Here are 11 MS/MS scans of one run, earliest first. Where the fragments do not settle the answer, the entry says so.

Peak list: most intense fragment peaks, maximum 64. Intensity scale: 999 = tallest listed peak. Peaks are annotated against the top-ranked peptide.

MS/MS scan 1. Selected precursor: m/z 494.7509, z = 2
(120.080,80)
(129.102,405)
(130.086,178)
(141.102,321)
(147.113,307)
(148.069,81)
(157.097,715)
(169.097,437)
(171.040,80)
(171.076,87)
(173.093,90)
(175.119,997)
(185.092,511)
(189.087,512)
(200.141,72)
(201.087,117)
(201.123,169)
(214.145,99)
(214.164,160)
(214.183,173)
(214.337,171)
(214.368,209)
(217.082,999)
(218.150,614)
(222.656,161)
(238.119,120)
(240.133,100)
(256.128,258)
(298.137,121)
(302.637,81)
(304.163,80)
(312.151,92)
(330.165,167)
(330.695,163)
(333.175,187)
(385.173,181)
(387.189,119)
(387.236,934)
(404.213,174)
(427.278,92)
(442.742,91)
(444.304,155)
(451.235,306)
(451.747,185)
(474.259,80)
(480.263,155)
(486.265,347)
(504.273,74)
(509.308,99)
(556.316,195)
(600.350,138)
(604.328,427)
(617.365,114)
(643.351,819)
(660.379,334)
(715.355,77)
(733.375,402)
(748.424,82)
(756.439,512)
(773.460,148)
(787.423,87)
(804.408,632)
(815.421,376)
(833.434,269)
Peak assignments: 157.097 is a2, 804.408 is y8, 218.150 is y2, 185.092 is b2, 604.328 is y6, 129.102 is y1-H2O, 733.375 is y7, 147.113 is y1, 451.235 is y9 2+, 256.128 is b3, 333.175 is y3, 385.173 is b4, 130.086 is y1-NH3, 404.213 is y4, 201.123 is y2-NH3, 330.165 is internal ESI, 298.137 is internal PAE, 238.119 is b3-H2O, 387.189 is y4-NH3, 715.355 is y7-H2O, 200.141 is y2-H2O
Ranked matches:
1. SPAESIADAK | 99%
Modified residues: none

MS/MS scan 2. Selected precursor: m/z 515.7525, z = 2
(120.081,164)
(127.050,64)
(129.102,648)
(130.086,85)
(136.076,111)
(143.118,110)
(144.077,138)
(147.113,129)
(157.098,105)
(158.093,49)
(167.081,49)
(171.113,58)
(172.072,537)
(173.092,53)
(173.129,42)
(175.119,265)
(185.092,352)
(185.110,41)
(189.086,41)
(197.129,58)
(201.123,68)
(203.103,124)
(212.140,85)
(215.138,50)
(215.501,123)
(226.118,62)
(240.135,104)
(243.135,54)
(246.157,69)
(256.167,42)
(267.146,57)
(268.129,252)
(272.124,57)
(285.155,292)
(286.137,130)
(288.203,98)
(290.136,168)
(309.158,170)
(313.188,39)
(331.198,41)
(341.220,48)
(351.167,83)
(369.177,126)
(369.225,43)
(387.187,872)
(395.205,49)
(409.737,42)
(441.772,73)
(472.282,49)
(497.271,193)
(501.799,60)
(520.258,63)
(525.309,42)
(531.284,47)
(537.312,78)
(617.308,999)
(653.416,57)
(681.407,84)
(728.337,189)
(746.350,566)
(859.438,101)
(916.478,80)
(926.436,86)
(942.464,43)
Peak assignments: 617.308 is y5, 746.350 is y6, 172.072 is b2, 285.155 is b3, 175.119 is y1, 268.129 is b3-NH3, 728.337 is y6-H2O, 309.158 is y5 2+, 144.077 is a2, 143.118 is internal GI-CO, 859.438 is y7, 246.157 is y2, 520.258 is y4, 171.113 is internal GI, 267.146 is b3-H2O, 243.135 is internal IE, 215.138 is internal IE-CO, 158.093 is y1-NH3
Ranked matches:
1. NGIEPC[+58.0055]IAR | 60%
2. NGLEPC[+58.0055]IAR | 30%
The sequence fits with Ile and with Leu.

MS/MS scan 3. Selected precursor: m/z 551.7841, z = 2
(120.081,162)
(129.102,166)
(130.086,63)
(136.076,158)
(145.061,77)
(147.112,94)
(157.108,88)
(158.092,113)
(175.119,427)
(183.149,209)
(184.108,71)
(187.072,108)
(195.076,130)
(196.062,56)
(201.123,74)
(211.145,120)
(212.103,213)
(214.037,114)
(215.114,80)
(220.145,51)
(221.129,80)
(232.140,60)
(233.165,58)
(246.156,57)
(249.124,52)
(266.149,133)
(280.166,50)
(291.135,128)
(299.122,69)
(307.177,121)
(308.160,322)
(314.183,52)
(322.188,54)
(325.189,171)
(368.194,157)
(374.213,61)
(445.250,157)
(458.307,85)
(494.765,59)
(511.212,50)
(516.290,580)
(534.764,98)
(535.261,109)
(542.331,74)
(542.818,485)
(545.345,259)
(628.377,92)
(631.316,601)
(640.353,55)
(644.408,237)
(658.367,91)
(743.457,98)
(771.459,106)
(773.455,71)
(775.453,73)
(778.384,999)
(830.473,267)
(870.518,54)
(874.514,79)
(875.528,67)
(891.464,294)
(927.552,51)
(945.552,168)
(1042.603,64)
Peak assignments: 778.384 is y7, 631.316 is y6, 516.290 is y5, 175.119 is y1, 308.160 is b3-NH3, 891.464 is y8, 212.103 is b2, 183.149 is internal PL-CO, 325.189 is b3, 120.081 is imm(F), 445.250 is y4, 195.076 is b2-NH3, 307.177 is b3-H2O, 211.145 is internal PL, 158.092 is y1-NH3, 187.072 is internal DA, 157.108 is y1-H2O, 184.108 is a2, 374.213 is y3, 494.765 is y9 2+, 246.156 is y2
Ranked matches:
1. NPLFDAAQAR | 99%
Modified residues: none

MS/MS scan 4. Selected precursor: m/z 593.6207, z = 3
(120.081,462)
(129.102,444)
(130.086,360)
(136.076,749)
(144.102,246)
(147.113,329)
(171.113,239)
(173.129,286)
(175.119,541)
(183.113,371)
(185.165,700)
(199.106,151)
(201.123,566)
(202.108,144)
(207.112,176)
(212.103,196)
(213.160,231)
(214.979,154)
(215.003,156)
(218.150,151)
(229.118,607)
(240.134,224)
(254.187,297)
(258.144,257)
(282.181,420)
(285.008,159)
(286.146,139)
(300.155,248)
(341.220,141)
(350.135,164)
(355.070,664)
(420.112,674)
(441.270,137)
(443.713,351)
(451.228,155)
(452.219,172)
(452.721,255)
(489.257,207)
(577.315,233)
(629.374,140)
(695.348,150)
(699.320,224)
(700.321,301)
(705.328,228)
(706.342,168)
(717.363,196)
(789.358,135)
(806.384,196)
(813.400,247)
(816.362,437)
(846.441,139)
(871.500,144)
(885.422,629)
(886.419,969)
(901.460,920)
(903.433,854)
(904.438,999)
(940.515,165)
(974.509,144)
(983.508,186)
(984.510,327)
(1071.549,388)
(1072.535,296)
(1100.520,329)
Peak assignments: 901.460 is y8, 136.076 is imm(Y), 229.118 is b2, 201.123 is a2, 120.081 is imm(F), 129.102 is y1-H2O, 130.086 is y1-NH3, 147.113 is y1, 300.155 is b3, 717.363 is y6, 350.135 is internal DAY, 451.228 is y8 2+, 218.150 is y2
Ranked matches:
1. IDAYFGPNPSSQFHAK | 90%
Modified residues: none

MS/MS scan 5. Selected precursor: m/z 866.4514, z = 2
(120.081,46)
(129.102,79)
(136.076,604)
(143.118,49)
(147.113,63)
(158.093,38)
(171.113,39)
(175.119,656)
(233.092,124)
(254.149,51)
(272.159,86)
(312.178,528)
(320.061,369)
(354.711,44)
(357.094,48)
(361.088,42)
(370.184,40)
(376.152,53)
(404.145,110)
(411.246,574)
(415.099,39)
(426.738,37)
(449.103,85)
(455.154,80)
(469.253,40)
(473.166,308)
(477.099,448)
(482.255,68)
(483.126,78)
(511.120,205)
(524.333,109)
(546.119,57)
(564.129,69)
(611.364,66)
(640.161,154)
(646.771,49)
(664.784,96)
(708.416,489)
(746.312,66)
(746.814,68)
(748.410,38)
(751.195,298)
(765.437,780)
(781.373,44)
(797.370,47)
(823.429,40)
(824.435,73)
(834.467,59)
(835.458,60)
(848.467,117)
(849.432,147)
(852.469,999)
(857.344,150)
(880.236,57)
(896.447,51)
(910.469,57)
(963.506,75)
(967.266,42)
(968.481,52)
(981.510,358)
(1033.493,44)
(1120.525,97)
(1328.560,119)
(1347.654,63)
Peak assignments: 136.076 is imm(Y), 1120.525 is y9, 272.159 is b3, 129.102 is y1-H2O, 147.113 is y1, 1347.654 is y11, 254.149 is b3-H2O, 143.118 is a2, 797.370 is y6, 1033.493 is y8, 171.113 is b2
Ranked matches:
1. GITINISHVEYQTEK | 90%
Modified residues: none

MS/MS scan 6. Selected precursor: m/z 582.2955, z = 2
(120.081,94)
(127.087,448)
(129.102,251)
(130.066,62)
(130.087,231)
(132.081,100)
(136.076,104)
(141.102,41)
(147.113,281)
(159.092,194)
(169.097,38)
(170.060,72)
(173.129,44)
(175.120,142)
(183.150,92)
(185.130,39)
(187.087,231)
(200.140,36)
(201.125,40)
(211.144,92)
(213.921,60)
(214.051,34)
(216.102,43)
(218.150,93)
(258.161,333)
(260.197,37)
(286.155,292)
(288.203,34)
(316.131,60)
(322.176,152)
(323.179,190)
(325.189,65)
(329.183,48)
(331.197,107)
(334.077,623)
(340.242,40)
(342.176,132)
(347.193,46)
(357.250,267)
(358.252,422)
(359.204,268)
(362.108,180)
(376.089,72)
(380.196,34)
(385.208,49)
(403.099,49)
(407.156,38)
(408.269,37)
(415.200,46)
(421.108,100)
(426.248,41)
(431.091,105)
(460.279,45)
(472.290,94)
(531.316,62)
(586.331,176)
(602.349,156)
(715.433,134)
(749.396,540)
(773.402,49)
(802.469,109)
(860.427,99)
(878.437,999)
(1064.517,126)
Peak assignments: 878.437 is y7, 749.396 is y6, 258.161 is a2, 286.155 is b2, 359.204 is y3, 159.092 is imm(W), 586.331 is y5, 175.120 is y1, 342.176 is y3-NH3, 1064.517 is y8, 136.076 is imm(Y), 860.427 is y7-H2O, 472.290 is y4, 325.189 is internal NLP, 415.200 is b3, 407.156 is internal EYN
Ranked matches:
1. VWEYNLPSR | 99%
Modified residues: none

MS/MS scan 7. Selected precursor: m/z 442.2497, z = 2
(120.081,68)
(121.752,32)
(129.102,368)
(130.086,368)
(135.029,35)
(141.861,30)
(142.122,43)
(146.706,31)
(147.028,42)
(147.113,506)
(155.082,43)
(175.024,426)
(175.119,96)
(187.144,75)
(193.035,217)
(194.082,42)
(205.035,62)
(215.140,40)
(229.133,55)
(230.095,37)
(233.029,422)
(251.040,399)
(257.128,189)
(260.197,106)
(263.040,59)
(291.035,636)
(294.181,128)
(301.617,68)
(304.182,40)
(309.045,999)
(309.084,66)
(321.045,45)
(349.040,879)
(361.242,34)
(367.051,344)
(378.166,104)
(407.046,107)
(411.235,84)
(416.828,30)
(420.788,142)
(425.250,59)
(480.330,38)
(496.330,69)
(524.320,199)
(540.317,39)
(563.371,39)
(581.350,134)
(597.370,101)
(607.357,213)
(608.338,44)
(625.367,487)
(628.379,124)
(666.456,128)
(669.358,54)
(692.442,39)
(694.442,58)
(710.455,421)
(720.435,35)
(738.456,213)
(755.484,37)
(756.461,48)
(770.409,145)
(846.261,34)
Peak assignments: 147.113 is y1, 130.086 is y1-NH3, 129.102 is y1-H2O, 770.409 is y6, 294.181 is y2, 187.144 is a2, 120.081 is imm(F), 669.358 is y5, 215.140 is b2, 540.317 is y4
Ranked matches:
1. ITEFVFK | 90%
Modified residues: none

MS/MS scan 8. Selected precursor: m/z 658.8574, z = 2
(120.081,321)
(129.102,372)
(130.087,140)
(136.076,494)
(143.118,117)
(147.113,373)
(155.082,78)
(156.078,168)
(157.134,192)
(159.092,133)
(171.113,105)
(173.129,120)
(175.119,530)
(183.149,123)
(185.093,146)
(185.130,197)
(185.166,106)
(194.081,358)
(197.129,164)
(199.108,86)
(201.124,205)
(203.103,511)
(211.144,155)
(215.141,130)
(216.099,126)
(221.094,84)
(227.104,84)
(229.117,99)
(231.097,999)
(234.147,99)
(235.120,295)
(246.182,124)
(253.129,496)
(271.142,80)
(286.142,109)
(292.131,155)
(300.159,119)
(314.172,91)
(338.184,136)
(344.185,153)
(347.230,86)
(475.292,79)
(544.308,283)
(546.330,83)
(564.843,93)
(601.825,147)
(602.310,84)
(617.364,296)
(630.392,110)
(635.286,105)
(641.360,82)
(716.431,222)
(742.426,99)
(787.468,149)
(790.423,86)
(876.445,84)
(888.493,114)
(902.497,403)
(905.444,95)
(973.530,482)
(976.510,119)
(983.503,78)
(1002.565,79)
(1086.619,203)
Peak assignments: 231.097 is b2, 203.103 is a2, 973.530 is y10, 902.497 is y9, 147.113 is y1, 129.102 is y1-H2O, 617.364 is y6, 716.431 is y7, 1086.619 is y11, 344.185 is b3, 787.468 is y8, 130.087 is y1-NH3, 300.159 is internal IAD, 286.142 is internal DAV, 234.147 is y2, 314.172 is internal EIA, 347.230 is y3, 546.330 is y5, 271.142 is internal AAQ, 475.292 is y4
Ranked matches:
1. TEIADAVAAQLSK | 99%
Modified residues: none

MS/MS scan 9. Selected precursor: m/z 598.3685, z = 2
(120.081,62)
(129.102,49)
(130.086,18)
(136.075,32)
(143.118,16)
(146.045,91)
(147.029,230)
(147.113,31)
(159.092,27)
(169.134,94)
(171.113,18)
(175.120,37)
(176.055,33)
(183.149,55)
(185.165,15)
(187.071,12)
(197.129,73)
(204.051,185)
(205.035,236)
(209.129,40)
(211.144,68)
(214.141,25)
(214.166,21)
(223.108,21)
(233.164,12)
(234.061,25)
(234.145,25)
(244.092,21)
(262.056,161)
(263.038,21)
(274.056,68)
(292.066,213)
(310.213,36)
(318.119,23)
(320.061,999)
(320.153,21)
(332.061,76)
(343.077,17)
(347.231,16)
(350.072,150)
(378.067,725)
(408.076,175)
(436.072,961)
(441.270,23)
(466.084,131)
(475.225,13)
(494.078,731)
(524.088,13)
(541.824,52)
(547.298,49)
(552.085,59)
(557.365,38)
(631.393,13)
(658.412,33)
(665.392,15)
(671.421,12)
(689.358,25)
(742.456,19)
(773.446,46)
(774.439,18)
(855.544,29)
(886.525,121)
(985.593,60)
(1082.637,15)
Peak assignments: 886.525 is y8, 211.144 is b2, 985.593 is y9, 183.149 is a2, 541.824 is y10 2+, 129.102 is y1-H2O, 773.446 is y7, 557.365 is y5, 310.213 is b3, 658.412 is y6, 147.113 is y1, 234.145 is y2, 130.086 is y1-NH3, 347.231 is y3, 1082.637 is y10
Ranked matches:
1. LPVLDTPLLSK | 90%
Modified residues: none

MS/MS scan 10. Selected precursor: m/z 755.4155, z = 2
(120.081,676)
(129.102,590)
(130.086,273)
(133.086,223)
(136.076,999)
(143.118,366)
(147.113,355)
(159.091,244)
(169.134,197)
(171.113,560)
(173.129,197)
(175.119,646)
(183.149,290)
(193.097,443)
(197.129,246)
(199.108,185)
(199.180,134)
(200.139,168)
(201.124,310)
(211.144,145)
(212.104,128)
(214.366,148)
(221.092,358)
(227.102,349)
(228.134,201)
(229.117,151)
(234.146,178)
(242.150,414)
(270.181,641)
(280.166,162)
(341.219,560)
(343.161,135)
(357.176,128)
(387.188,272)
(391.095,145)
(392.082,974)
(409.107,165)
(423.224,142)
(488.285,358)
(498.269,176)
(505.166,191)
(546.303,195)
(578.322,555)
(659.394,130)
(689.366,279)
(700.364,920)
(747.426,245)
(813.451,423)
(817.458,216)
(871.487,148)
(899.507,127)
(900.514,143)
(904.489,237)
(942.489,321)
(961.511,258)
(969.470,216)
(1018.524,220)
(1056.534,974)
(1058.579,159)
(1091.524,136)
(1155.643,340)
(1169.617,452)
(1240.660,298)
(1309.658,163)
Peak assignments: 1056.534 is y9, 700.364 is y6, 175.119 is y1, 270.181 is b3, 171.113 is b2, 341.219 is b4, 1169.617 is y10, 813.451 is y7, 143.118 is a2, 488.285 is y4, 942.489 is y8, 1240.660 is y11, 357.176 is internal INE
Ranked matches:
1. GIVAINELPDLAER | 99%
Modified residues: none

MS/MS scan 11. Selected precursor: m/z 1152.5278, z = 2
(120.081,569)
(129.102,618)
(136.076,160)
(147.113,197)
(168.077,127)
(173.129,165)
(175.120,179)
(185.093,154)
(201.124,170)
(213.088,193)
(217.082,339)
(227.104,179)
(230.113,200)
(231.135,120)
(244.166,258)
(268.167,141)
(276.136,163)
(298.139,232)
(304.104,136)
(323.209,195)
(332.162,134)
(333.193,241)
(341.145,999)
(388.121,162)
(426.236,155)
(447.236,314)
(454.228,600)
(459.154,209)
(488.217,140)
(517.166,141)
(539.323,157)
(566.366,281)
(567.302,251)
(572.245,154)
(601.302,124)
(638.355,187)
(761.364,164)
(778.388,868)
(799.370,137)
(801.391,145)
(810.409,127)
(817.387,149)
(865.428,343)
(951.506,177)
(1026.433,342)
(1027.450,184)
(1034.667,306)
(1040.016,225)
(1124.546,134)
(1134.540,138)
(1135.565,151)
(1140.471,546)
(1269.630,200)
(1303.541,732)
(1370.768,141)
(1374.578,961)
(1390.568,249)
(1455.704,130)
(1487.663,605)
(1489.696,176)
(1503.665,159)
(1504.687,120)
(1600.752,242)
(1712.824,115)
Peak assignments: 341.145 is internal PDQ, 1374.578 is y11, 778.388 is y6, 1303.541 is y10, 129.102 is y1-H2O, 1487.663 is y12, 454.228 is internal PDQL, 120.081 is imm(F), 1140.471 is y9, 865.428 is y7, 1026.433 is y8, 217.082 is b2, 447.236 is y3, 1600.752 is y13, 333.193 is y2, 147.113 is y1, 213.088 is internal PD, 638.355 is internal PDQLLA, 761.364 is y6-NH3, 136.076 is imm(Y), 185.093 is internal SP, 488.217 is internal FPDQ, 799.370 is b7-H2O, 332.162 is internal PSF
Ranked matches:
1. SEFPDQLLAYNC[+58.0055]SPSFNWK | 90%

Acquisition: The digestion used trypsin. The spectra come from Q Exactive HF, and fragmentation was by HCD.